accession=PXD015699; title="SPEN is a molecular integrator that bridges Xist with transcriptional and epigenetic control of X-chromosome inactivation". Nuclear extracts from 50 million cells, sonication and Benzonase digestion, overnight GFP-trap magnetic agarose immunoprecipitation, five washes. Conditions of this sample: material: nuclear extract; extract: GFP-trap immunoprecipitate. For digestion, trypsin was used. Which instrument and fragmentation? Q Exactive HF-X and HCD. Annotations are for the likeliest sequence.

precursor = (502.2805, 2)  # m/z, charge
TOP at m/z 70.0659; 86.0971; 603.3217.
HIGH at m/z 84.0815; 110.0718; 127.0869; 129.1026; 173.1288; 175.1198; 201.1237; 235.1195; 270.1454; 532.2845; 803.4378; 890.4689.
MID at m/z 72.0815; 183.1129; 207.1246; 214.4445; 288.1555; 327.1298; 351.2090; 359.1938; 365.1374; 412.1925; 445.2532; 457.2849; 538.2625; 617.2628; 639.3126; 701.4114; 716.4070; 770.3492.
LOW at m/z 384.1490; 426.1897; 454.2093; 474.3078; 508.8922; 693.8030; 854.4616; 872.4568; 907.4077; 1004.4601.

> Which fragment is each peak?
86.0971 Imm-L/I
603.3217 y6
173.1288 a2
532.2845 y5
803.4378 y8
270.1454 b3-H2O
201.1237 b2
890.4689 y9
175.1198 y1
183.1129 b2-H2O
716.4070 y7
445.2532 y4
72.0815 Imm-V
288.1555 b3
359.1938 internal SSLA
872.4568 y9-H2O

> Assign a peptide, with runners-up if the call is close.
1. ISSLASGNVR | high
Another precursor seems to contribute: GPGGDPHHMNPHMTFSER [z=4] - b5 384.1490, y4 538.2625, y5 639.3126, y6 770.3492, y7 907.4077, y8 1004.4601